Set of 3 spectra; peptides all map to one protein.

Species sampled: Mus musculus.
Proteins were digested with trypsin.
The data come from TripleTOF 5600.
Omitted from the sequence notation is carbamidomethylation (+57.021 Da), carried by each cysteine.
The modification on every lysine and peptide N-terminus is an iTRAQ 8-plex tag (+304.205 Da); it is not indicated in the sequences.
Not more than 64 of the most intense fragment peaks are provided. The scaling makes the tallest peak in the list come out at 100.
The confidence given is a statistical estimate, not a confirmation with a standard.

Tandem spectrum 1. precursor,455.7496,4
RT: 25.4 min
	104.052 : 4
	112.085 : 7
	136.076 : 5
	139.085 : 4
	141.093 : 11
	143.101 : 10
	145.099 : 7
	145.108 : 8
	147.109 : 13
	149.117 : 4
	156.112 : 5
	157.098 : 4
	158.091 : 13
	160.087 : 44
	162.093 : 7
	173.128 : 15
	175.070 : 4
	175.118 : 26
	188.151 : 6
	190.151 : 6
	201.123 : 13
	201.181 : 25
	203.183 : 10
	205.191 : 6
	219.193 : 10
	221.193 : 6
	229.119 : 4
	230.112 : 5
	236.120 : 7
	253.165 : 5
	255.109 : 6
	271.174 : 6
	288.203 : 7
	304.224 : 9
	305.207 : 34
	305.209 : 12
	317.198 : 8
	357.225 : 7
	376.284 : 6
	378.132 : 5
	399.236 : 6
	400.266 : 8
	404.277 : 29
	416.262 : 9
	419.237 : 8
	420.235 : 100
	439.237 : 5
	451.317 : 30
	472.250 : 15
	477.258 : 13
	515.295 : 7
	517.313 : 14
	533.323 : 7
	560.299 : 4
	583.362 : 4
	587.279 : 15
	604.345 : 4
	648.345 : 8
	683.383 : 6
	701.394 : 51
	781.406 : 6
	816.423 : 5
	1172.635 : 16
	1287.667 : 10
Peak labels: 175.118 -> y1 | 288.203 -> y2 | 416.262 -> y3 | 517.313 -> y4 | 604.345 -> y5 | 701.394 -> y6 | 816.423 -> y7 | 1172.635 -> y10 | 1287.667 -> y11 | 420.235 -> b1 | 533.323 -> b2 | 648.345 -> b3 | 560.299 -> b7 2+ | 158.091 -> y1-NH3 | 271.174 -> y2-NH3 | 399.236 -> y3-NH3 | 683.383 -> y6-H2O | 357.225 -> internal SLR | 472.250 -> internal DSLR
Peptide: DIDSLRDPSTQLR
Assignment confidence: 0.99

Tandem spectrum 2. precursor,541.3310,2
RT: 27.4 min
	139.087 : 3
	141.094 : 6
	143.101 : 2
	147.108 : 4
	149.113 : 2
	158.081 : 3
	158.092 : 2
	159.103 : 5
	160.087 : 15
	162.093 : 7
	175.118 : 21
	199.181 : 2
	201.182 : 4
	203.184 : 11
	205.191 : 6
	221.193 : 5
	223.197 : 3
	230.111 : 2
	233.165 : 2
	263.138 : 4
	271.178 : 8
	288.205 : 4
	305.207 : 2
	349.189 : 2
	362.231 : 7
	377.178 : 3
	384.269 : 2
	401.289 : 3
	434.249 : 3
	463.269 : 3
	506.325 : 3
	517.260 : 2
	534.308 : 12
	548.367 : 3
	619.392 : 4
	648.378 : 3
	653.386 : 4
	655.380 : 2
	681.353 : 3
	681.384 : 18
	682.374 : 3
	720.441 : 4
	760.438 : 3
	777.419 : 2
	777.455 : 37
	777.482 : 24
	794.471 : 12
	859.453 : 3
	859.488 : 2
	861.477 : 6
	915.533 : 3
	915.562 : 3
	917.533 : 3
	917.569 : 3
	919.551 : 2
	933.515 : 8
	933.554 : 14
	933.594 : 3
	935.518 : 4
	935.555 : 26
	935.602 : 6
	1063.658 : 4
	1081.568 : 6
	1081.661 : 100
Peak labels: 175.118 -> y1 | 288.205 -> y2 | 401.289 -> y3 | 619.392 -> y5 | 720.441 -> y6 | 362.231 -> b1 | 681.384 -> b4 | 794.471 -> b5 | 158.092 -> y1-NH3 | 271.178 -> y2-NH3 | 506.325 -> a3 | 1081.661 -> parent
Peptide: GTAFIIR
Assignment confidence: 0.99

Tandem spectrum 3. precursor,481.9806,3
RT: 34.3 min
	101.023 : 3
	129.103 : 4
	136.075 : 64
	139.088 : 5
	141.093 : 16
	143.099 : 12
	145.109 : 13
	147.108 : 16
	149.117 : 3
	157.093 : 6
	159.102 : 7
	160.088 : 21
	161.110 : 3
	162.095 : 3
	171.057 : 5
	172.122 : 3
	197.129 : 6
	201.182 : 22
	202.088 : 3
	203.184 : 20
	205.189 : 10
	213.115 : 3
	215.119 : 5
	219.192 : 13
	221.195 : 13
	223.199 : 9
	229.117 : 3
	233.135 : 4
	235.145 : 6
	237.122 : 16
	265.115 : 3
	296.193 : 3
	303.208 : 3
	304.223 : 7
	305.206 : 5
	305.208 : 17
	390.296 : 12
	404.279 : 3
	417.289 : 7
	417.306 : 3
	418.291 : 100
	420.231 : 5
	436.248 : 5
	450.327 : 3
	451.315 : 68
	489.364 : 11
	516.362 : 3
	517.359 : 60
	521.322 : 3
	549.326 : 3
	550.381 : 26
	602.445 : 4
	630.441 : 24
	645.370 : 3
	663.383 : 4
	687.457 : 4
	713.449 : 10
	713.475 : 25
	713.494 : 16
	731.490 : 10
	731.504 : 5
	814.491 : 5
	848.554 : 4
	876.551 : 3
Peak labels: 451.315 -> y1 | 550.381 -> y2 | 713.449 -> y3 | 814.491 -> y4 | 418.291 -> b1 | 517.359 -> b2 | 630.441 -> b3 | 731.490 -> b4 | 713.475 -> b4-H2O | 876.551 -> b5-H2O | 390.296 -> a1 | 489.364 -> a2 | 602.445 -> a3 | 237.122 -> internal TY-CO | 265.115 -> internal TY | 136.075 -> imm Y | 305.208 -> cleaved tag
Peptide: LVLTYVK
Assignment confidence: 0.99

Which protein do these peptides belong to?
Cation-independent mannose-6-phosphate receptor (Igf2r, Q07113).